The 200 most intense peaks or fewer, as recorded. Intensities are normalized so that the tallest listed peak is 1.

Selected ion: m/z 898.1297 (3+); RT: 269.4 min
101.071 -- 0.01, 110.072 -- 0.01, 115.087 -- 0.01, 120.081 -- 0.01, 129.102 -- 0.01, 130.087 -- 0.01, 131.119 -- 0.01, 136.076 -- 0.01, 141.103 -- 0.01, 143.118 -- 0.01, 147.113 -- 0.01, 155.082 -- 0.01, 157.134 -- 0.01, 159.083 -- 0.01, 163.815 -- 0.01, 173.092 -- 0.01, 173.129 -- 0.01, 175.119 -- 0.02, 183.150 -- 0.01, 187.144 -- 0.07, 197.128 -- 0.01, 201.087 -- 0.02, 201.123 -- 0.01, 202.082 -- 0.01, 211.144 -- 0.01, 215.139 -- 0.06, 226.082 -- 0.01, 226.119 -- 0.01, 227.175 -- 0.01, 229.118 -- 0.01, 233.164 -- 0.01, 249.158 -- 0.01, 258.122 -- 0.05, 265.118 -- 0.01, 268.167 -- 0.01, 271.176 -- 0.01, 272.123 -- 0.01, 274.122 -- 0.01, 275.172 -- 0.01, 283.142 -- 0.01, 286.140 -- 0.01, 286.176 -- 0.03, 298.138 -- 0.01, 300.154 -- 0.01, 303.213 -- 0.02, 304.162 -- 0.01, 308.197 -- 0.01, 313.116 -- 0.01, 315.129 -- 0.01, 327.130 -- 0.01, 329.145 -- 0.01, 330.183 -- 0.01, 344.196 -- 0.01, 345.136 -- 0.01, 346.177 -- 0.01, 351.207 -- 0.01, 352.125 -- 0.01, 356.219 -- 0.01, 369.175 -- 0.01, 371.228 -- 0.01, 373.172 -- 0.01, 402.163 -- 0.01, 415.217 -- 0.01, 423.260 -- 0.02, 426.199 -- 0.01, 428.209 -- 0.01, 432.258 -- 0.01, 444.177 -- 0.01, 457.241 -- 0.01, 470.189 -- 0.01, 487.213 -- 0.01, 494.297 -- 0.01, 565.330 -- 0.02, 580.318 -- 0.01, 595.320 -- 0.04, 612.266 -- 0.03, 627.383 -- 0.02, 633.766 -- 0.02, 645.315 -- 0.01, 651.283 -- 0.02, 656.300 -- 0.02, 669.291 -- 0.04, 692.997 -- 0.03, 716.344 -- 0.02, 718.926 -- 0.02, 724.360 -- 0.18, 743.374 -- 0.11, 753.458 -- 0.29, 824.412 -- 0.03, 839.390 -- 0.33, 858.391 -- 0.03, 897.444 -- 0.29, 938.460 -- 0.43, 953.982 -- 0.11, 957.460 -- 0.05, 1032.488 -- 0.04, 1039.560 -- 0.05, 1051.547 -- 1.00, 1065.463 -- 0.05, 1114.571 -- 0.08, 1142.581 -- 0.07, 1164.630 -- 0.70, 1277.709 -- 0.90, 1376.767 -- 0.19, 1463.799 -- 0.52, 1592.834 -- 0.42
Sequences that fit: {"TLAENSGIDAQESVLILVDEYEKR": "very strong, 99%"}
Elemental formula: C116H190N30O43
Calculated mass: 2691.3603 Da
Error: +2.6 ppm
Share of listed intensity explained: 75%
Bond coverage: 17 of 23
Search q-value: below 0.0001
Protein match: Putative TCP-1 chaperonin (BN1205_009820, B9PVE9)
Organism: Toxoplasma gondii
Precursor neutral mass: 2691.367 Da
Residues the ladder does not order: T1-L2, N5-I8, D9-Q11
Peak identities:
* 175.119 = y_1
* 303.213 = y_2
* 432.258 = y_3
* 595.320 = y_4
* 724.360 = y_5
* 839.390 = y_6
* 938.460 = y_7
* 1051.547 = y_8
* 1164.630 = y_9
* 1277.709 = y_10
* 1376.767 = y_11
* 1463.799 = y_12
* 1592.834 = y_13
* 953.982 = y_16++
* 215.139 = b_2
* 286.176 = b_3
* 415.217 = b_4
* 197.128 = b_2-H2O
* 268.167 = b_3-H2O
* 187.144 = a_2
* 173.092 = int(AE-CO)
* 201.087 = int(AE)
* 201.123 = int(ID-CO)
* 202.082 = int(NS)
* 227.175 = int(LI)
* 229.118 = int(ID)
* 286.140 = int(GID)
* 300.154 = int(IDA)
* 315.129 = int(AEN)
* 329.145 = int(AQE)
* 373.172 = int(SGID)
* 402.163 = int(AENS)
* 101.071 = imm(Q)
* 136.076 = imm(Y)

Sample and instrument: Species listed for the study: Homo sapiens and Toxoplasma gondii RH. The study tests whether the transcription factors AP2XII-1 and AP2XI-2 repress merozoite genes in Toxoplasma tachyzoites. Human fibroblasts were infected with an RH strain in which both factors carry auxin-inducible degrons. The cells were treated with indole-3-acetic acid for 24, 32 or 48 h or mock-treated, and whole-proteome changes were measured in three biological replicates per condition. Sample details: strain: RH AP2XII-1 mAID / AP2XI-2 mAID; material: infected human foreskin fibroblast cells; genotype: AP2XII-1 and AP2XI-2 conditional double knockdown (auxin-inducible degron); treatment: indole-3-acetic acid (AP2 depletion); time: 48 h; medium: DMEM with 10% fetal bovine serum. Digestion enzyme: trypsin. The measurements were made on Q Exactive HF.